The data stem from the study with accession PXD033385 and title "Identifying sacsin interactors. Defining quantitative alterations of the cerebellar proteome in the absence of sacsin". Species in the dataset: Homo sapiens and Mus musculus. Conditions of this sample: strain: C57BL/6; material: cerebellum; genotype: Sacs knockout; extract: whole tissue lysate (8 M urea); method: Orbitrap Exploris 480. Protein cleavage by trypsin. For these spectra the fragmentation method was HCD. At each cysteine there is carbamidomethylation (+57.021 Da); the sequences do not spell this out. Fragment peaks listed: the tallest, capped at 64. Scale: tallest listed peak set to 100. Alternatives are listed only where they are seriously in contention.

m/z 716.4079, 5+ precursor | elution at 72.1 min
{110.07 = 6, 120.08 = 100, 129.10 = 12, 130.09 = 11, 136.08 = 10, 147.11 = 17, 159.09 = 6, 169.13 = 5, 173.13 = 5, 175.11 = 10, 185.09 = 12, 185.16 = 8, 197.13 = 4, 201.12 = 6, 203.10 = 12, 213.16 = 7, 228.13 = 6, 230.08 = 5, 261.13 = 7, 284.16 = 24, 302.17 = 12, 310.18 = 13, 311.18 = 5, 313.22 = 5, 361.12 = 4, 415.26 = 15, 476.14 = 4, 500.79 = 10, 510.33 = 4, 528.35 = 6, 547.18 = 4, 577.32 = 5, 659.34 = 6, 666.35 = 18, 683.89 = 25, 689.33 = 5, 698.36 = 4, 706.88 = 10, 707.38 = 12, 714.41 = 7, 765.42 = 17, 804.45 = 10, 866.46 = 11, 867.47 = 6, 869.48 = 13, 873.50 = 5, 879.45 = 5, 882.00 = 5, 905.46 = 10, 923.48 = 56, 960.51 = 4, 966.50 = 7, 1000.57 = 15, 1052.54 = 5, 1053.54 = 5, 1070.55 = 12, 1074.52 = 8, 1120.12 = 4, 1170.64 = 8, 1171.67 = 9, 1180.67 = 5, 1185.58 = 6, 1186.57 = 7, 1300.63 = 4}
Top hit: IGGIGTVPVGRVETGILRPGMVVTFAPVNITTEVK
Assignment confidence: 0.60
Competing matches: none of these (0.40)
Peak identities: 147.11 is y_1; 577.32 is y_5; 804.45 is y_7; 1000.57 is y_9; 500.79 is y_9++; 228.13 is b_3; 1180.67 is b_24++; 129.10 is y_1-H2O; 130.09 is y_1-NH3; 1171.67 is b_24-H2O++; 120.08 is imm(F)
Apparently also in the isolation window: TTVLLADMNDFGTVNEIYK (3+), giving 203.10 is b_2; 302.17 is b_3; 310.18 is y_2; 415.26 is b_4; 666.35 is y_5; 714.41 is b_7; 765.42 is y_6; 923.48 is y_8; 1070.55 is y_9; 1074.52 is b_10; 1185.58 is y_10